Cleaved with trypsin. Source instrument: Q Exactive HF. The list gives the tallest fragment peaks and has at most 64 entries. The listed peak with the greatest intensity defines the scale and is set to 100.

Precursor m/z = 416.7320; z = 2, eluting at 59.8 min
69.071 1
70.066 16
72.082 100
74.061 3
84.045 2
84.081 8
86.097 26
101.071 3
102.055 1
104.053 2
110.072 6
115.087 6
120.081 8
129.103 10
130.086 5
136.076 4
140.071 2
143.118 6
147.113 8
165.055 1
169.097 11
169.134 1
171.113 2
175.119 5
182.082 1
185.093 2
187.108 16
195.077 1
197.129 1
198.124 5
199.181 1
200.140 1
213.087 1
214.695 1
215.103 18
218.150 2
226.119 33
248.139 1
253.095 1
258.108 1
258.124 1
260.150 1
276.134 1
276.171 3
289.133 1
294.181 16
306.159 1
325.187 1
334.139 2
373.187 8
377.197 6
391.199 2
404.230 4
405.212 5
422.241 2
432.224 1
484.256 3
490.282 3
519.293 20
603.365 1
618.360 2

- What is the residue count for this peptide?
  7 residues.

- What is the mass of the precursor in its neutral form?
  The expression (m/z − 1.00728) × 2 evaluates to 831.449 Da.

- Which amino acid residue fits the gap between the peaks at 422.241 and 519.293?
  Gap: 97.052 | Match: proline (P) | Residue mass: 97.053

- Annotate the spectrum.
  147.113 y1 +K | 294.181 y2 +F | 422.241 y3 +Q | 519.293 y4 +P | 260.150 y4++ | 618.360 y5 +V | 215.103 b2 +VD | 129.103 y1-H2O | 130.086 y1-NH3 | 276.171 y2-H2O | 404.230 y3-H2O | 405.212 y3-NH3 | 187.108 a2 | 169.134 internal VP-CO | 197.129 internal VP | 198.124 internal PQ-CO | 226.119 internal PQ | 248.139 internal QF-CO | 276.134 internal QF | 325.187 internal VPQ | 373.187 internal PQF | 70.066 P immonium | 72.082 V immonium | 84.045 Q-NH3 immonium | 84.081 K-NH3 immonium | 101.071 Q immonium | 120.081 F immonium

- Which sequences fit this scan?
  VDVPQFK, high